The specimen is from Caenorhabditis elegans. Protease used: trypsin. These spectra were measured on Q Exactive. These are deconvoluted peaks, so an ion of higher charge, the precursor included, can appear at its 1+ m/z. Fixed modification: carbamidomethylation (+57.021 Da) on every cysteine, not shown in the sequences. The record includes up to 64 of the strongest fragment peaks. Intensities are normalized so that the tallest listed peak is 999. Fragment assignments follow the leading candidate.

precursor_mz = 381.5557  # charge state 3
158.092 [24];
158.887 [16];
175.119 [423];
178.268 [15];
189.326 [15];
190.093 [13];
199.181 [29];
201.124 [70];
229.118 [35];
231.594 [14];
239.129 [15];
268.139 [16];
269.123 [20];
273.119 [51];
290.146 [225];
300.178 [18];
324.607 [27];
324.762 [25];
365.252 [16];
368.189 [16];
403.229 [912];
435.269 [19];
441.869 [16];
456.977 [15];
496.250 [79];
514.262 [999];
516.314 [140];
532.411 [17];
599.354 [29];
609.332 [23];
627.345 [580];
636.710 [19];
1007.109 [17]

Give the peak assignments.
175.119 -> y1; 290.146 -> y2; 403.229 -> y3; 516.314 -> y4; 514.262 -> b4; 627.345 -> b5; 158.092 -> y1-NH3; 273.119 -> y2-NH3; 268.139 -> b2-H2O; 269.123 -> b2-NH3; 496.250 -> b4-H2O; 609.332 -> b5-H2O; 599.354 -> a5; 201.124 -> ID-CO internal; 229.118 -> ID internal

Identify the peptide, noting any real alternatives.
ERIDLLLDR
Confidence in the match: confident

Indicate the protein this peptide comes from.
Propionyl-CoA carboxylase beta chain, mitochondrial (pccb-1, Q20676), residues 66 to 74.

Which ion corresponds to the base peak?
The ion b4 accounts for m/z 514.262: the first 4 residues (ERID), charge 1+.

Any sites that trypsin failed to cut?
1, namely after R2.